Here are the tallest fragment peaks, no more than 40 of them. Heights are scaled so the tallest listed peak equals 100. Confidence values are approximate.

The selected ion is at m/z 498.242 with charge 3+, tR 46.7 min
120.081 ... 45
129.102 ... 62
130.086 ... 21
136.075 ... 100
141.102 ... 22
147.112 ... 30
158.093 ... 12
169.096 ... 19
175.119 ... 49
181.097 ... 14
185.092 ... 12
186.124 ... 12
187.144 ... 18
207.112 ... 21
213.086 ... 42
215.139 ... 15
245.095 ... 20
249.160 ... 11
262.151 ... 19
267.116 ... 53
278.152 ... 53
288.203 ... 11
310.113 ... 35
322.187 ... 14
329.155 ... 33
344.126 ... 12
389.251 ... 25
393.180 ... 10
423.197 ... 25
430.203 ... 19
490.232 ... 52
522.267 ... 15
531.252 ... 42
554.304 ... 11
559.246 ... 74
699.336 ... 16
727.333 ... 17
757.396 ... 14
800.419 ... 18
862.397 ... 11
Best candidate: RGDTEPAYLPDMK 0.99
PTMs: none | Matched intensity: 49% | Bond coverage: 8 of 12 | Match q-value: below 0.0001 | Source protein: Cell division topological specificity factor (minE, B4EVV5) | Position in protein: 31-43 | Precursor neutral mass: 1491.704 Da
Ion assignments:
m/z 136.075: immonium Y
m/z 559.246: b5
m/z 129.102: y1-H2O
m/z 278.152: y2
m/z 490.232: y4
m/z 531.252: a5
m/z 329.155: b3
m/z 147.112: y1
m/z 130.086: y1-NH3
m/z 430.203: b4
m/z 727.333: b7
m/z 699.336: a7
m/z 344.126: internal PDM
m/z 393.180: y3

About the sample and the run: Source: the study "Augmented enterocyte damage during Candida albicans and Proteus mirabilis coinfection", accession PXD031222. The study's record names Candida albicans and Proteus mirabilis HI4320. Sample details: strain: HI4320; medium: KBM cell culture medium; treatment: none (unconditioned medium); time: 5 h. Protease: trypsin. Note that the instrument was Q Exactive HF.